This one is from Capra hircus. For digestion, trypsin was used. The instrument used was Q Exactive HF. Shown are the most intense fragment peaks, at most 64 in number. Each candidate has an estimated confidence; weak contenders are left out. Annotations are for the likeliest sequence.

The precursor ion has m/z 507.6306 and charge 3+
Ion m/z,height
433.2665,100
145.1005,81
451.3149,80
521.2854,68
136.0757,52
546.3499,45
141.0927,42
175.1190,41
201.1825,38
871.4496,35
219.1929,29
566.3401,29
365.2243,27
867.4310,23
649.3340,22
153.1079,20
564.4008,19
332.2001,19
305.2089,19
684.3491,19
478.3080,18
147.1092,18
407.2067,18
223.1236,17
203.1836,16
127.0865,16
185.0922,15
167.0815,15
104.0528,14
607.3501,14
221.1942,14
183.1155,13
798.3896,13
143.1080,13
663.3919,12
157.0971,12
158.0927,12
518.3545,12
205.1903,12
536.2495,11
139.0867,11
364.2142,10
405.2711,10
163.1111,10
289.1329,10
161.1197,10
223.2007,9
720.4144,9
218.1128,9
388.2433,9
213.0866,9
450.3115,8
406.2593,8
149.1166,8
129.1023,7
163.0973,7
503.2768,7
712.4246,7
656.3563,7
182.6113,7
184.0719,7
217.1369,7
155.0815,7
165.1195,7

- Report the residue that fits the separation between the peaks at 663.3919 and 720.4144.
  The residue matching the gap of 57.0225 is glycine (G), residue mass 57.0215.

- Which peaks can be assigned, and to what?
  m/z 305.2089: cleaved tag
m/z 332.2001: y3++
m/z 405.2711: a1
m/z 433.2665: b1
m/z 451.3149: y1
m/z 518.3545: a2
m/z 546.3499: b2
m/z 566.3401: y2
m/z 663.3919: y3
m/z 712.4246: b4-H2O
m/z 720.4144: y4

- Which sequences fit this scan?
  [iTRAQ8plex]-QLPSAGPDK[iTRAQ8plex]
Est. probability: 99%
Not ruled out: none found

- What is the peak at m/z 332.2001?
  The ion y3++ accounts for m/z 332.2001: the last 3 residues (PDK), charge 2+.

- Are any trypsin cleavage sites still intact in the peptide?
  None.

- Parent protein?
  Alpha-endosulfine (ENSA, A0A8C2N9V9), residues 103 to 111.

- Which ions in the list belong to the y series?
  y1, y2, y3 and y4.